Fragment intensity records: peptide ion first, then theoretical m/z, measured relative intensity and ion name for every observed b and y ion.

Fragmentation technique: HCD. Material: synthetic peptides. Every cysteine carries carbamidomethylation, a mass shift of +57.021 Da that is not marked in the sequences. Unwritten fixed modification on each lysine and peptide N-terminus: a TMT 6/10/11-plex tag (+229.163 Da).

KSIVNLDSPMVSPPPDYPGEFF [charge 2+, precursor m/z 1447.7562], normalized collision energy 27
picco 587.428: 0.03 "b1"
picco 596.271: 0.25 "y5"
picco 759.335: 0.16 "y6"
picco 787.544: 0.02 "b3"
picco 821.984: 0.04 "b11(2+)"
picco 865.500: 0.09 "b12(2+)"
picco 886.613: 0.04 "b4"
picco 914.026: 0.03 "b13(2+)"
picco 962.553: 0.02 "b14(2+)"
picco 971.415: 0.05 "y8"
picco 1000.656: 0.03 "b5"
picco 1068.467: 0.17 "y9"
picco 1113.740: 0.03 "b6"
picco 1150.124: 0.15 "b17(2+)"
picco 1165.520: 1.00 "y10"
picco 1227.161: 0.01 "b19(2+)"
picco 1228.767: 0.22 "b7"
picco 1252.552: 0.21 "y11"
picco 1291.682: 0.06 "b20(2+)"
picco 1315.799: 0.10 "b8"
picco 1365.217: 0.05 "b21(2+)"
picco 1543.892: 0.03 "b10"
picco 1579.714: 0.02 "y14"
picco 1642.960: 0.11 "b11"
picco 1666.746: 0.01 "y15"
picco 1729.992: 0.20 "b12"

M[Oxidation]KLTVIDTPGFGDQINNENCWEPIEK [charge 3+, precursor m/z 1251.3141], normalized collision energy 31
picco 358.231: 0.01 "y4(2+)"
picco 376.276: 0.20 "y1"
picco 377.206: 0.02 "b1"
picco 424.277: 0.01 "b3(2+)"
picco 474.801: 0.03 "b4(2+)"
picco 505.318: 0.15 "y2"
picco 524.335: 0.06 "b5(2+)"
picco 580.878: 0.05 "b6(2+)"
picco 618.402: 0.04 "y3"
picco 638.391: 0.32 "b7(2+)"
picco 688.915: 0.16 "b8(2+)"
picco 715.455: 1.00 "y4"
picco 734.464: 0.03 "b2"
picco 765.952: 0.04 "b10(2+)"
picco 831.393: 0.01 "y11(2+)"
picco 839.486: 0.08 "b11(2+)"
picco 844.498: 0.28 "y5"
picco 847.548: 0.03 "b3"
picco 867.997: 0.03 "b12(2+)"
picco 925.510: 0.15 "b13(2+)"
picco 948.595: 0.04 "b4"
picco 989.540: 0.19 "b14(2+)"
picco 1030.577: 0.19 "y6"
picco 1046.082: 0.10 "b15(2+)"
picco 1047.664: 0.08 "b5"
picco 1103.103: 0.04 "b16(2+)"
picco 1160.125: 0.06 "b17(2+)"
picco 1188.560: 0.20 "y18(2+)"
picco 1190.608: 0.14 "y7"
picco 1224.646: 0.15 "b18(2+)"
picco 1239.084: 0.02 "y19(2+)"
picco 1275.775: 0.19 "b7"
picco 1281.667: 0.04 "b19(2+)"
picco 1304.651: 0.15 "y8"
picco 1361.683: 0.03 "b20(2+)"
picco 1376.822: 0.19 "b8"
picco 1433.693: 0.06 "y9"
picco 1519.244: 0.05 "b22(2+)"
picco 1547.736: 0.05 "y10"
picco 1661.779: 0.09 "y11"
picco 1677.965: 0.01 "b11"

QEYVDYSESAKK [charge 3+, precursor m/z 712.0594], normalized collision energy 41
picco 358.229: 0.59 "b1"
picco 367.270: 0.06 "y2(2+)"
picco 376.276: 0.54 "y1"
picco 402.789: 0.07 "y3(2+)"
picco 446.305: 0.29 "y4(2+)"
picco 487.271: 0.81 "b2"
picco 510.826: 0.16 "y5(2+)"
picco 554.342: 0.07 "y6(2+)"
picco 635.874: 0.68 "y7(2+)"
picco 650.335: 0.57 "b3"
picco 693.387: 0.14 "y8(2+)"
picco 733.534: 0.13 "y2"
picco 742.922: 0.13 "y9(2+)"
picco 749.403: 0.26 "b4"
picco 804.571: 0.05 "y3"
picco 824.453: 0.14 "y10(2+)"
picco 864.430: 1.00 "b5"
picco 879.951: 0.15 "b11(2+)"
picco 888.975: 0.32 "y11(2+)"
picco 891.603: 0.25 "y4"
picco 1020.645: 0.06 "y5"
picco 1027.493: 0.15 "b6"
picco 1107.677: 0.21 "y6"
picco 1270.741: 0.06 "y7"
picco 1385.768: 0.17 "y8"